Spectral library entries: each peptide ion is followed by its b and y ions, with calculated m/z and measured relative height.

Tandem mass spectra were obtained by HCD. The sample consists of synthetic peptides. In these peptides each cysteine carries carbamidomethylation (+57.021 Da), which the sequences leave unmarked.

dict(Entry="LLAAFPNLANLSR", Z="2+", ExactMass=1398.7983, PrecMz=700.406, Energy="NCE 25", peaks=[(227.175,200,"b2"),(262.151,20,"y2"),(298.213,200,"b3"),(369.250,180,"b4"),(375.235,60,"y3"),(442.751,160,"y8^2"),(489.278,30,"y4"),(516.285,120,"y9^2"),(516.318,150,"b5"),(560.315,50,"y5"),(587.322,60,"y11^2"),(643.864,20,"y12^2"),(673.399,10,"y6"),(787.442,30,"y7"),(884.495,999,"y8"),(1031.563,220,"y9"),(1102.600,110,"y10"),(1173.637,150,"y11")])

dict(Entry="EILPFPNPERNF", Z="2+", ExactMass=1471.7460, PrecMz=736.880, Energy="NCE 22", peaks=[(243.134,280,"b2"),(280.129,20,"y2"),(356.218,170,"b3"),(436.230,10,"y3"),(437.214,90,"y7^2"),(453.271,10,"b4"),(510.749,20,"y8^2"),(559.275,999,"y9^2"),(600.339,50,"b5"),(615.817,410,"y10^2"),(654.341,20,"b11^2"),(662.326,90,"y5"),(776.369,20,"y6"),(811.435,20,"b7"),(873.421,370,"y7"),(1020.490,30,"y8"),(1117.542,579,"y9"),(1193.631,10,"b10"),(1230.627,40,"y10")])

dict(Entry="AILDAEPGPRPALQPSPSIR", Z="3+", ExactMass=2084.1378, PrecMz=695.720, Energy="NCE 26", peaks=[(185.128,150,"b2"),(298.213,30,"b3"),(328.690,20,"y6^2"),(413.239,30,"b4"),(484.277,30,"b5"),(613.319,50,"b6"),(656.373,70,"y6"),(659.883,20,"y12^2"),(688.394,30,"y13^2"),(736.920,999,"y14^2"),(801.442,140,"y15^2"),(836.960,160,"y16^2"),(894.474,310,"y17^2"),(951.016,420,"y18^2")])

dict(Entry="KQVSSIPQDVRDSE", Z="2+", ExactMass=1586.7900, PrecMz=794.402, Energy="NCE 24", peaks=[(356.229,111,"b3"),(605.289,333,"y5"),(643.377,555,"b6"),(677.360,111,"b12^2"),(945.427,999,"y8"),(983.516,222,"b9"),(1232.575,222,"y11"),(1331.644,222,"y12")])

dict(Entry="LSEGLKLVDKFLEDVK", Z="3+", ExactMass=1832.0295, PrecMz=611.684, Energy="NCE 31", peaks=[(147.113,110,"y1"),(201.123,280,"b2"),(387.187,80,"b4"),(439.753,10,"y7^2"),(500.271,60,"b5"),(603.342,20,"y10^2"),(667.390,240,"y11^2"),(723.932,80,"y12^2"),(752.443,420,"y13^2"),(816.964,629,"y14^2"),(843.969,10,"b15^2"),(860.480,999,"y15^2"),(878.498,80,"y7"),(1333.773,20,"y11")])